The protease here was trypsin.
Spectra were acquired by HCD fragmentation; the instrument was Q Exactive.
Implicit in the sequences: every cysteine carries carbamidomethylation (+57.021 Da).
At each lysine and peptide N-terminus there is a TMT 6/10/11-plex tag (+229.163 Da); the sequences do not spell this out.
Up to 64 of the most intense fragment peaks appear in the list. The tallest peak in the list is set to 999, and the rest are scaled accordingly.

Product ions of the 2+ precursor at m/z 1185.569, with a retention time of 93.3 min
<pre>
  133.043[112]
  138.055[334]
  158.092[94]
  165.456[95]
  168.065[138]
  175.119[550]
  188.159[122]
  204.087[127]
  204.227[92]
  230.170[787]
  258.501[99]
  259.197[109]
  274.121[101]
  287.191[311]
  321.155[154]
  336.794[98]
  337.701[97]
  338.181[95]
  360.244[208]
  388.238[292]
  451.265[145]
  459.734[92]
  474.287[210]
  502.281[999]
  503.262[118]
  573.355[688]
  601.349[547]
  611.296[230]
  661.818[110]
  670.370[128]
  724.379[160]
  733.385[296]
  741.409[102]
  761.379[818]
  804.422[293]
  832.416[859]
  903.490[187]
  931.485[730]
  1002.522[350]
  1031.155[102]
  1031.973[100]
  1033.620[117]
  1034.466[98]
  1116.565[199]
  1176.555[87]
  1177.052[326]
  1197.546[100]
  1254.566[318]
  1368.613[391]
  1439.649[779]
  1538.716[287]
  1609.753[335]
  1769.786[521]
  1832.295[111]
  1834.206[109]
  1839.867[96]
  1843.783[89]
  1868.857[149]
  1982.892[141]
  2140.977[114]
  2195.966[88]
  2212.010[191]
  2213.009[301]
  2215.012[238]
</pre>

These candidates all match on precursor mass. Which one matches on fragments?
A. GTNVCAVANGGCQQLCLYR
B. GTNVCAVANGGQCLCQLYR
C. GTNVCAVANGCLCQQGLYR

A, which is GTNVCAVANGGCQQLCLYR. Matched b and y ions per candidate: 23 for A, 21 for B and 21 for C.

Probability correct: 0.99
Peak identities: 133.043 C(cam) immonium; 158.092 y1-NH3+; 175.119 y1+; 230.170 intact tag; 259.197 a1+; 274.121 internal LC; 287.191 b1+; 321.155 y2-NH3+; 338.181 y2+; 360.244 a2+; 388.238 b2+; 451.265 y3+; 474.287 a3+; 502.281 b3+; 573.355 a4+; 601.349 b4+; 611.296 y4+; 724.379 y5+; 733.385 a5+; 761.379 b5+; 804.422 a6+; 832.416 b6+; 903.490 a7+; 931.485 b7+; 1002.522 b8+; 1116.565 b9+; 1176.555 parent-H2O++; 1177.052 parent-NH3++; 1197.546 y9+; 1254.566 y10+; 1368.613 y11+; 1439.649 y12+; 1538.716 y13+; 1609.753 y14+; 1769.786 y15+; 1868.857 y16+; 1982.892 y17+